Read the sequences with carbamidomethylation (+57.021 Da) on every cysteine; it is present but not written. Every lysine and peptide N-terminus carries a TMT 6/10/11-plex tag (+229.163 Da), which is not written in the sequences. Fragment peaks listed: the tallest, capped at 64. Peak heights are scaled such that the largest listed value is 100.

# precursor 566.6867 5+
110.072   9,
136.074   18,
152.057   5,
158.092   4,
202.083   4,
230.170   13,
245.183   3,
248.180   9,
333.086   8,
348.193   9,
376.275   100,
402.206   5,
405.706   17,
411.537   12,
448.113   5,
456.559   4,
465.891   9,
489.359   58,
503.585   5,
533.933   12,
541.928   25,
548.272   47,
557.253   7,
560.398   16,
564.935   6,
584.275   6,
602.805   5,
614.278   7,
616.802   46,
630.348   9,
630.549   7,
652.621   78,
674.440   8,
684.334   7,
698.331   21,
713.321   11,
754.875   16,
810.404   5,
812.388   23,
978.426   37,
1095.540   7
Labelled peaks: y1 +K = 376.28, y2 +L = 489.36, y2^2 = 245.18, y3 +A = 560.40, y4 +N = 674.44, b4^2 = 348.19, b5 +D = 810.40, b5^2 = 405.71, b8 +LGD = 1095.54, b8^2 = 548.27, b9^2 +H = 616.80, b9^3 = 411.54, b10^2 +Y = 698.33, b10^3 = 465.89, b11^2 +L = 754.88, b11^3 = 503.59, b12^2 +D = 812.39, b12^3 = 541.93, b14^3 +CG = 614.28, b15^2 +D = 978.43, b15^3 = 652.62, internal SN = 202.08, internal DCG = 333.09, internal DCGD = 448.11, imm. H = 110.07, imm. Y = 136.07, tag ion = 230.17
Match: RGHDDLGDHYLDCGDLSNALK [99%]
Chemical formula: C114[13C]8H191N33[15N]2O40S | Calculated mass: 2828.3917 Da | Error: +1.9 ppm | Explained intensity: 86% | Observed mass: 2828.397 Da

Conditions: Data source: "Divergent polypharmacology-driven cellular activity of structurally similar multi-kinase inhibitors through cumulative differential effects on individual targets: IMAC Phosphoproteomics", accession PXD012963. Material from Homo sapiens was analysed. Recorded for this sample: strain: NCI-H1155; material: cells; health: lung cancer cell line; dose: 1 µM; time: 3 h; extract: IMAC phosphopeptide enrichment; tmt channels: DMSO vehicle, foretinib, cabozantinib (duplicates each). Peptides were produced with trypsin as the protease. Spectra were acquired on Q Exactive.